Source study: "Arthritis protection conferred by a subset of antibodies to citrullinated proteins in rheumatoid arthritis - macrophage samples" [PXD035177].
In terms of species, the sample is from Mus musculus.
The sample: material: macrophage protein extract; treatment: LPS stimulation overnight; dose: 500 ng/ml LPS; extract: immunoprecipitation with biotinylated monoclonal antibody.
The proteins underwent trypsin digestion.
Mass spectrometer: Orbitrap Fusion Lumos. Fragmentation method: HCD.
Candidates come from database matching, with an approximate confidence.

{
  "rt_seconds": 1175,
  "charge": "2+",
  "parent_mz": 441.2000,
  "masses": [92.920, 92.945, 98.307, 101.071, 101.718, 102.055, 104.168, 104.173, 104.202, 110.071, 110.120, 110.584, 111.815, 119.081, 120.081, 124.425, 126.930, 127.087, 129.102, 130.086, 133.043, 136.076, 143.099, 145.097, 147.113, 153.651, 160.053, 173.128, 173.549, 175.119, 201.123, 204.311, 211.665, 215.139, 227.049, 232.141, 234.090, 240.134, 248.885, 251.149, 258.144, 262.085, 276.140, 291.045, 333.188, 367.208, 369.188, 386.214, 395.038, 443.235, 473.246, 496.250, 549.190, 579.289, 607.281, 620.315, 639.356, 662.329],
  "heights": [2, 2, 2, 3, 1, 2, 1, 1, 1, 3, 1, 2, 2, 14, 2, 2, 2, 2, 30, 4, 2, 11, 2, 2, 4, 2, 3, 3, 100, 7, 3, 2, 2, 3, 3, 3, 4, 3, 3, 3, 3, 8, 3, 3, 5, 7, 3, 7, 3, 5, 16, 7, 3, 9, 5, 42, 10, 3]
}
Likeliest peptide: TC[Carbamidomethyl]FSPNR (probable, 95%)
Error: -0.8 ppm | Intensity explained: 24% | From protein: Eukaryotic translation initiation factor 3 subunit F (Eif3f, Q9DCH4) | Neutral mass: 880.385 Da
Ions assigned: {"175.119": "y1", "386.214": "y3", "473.246": "y4", "620.315": "y5", "262.085": "b2", "369.188": "y3-NH3", "234.090": "a2", "120.081": "immonium F", "133.043": "immonium C(cam)"}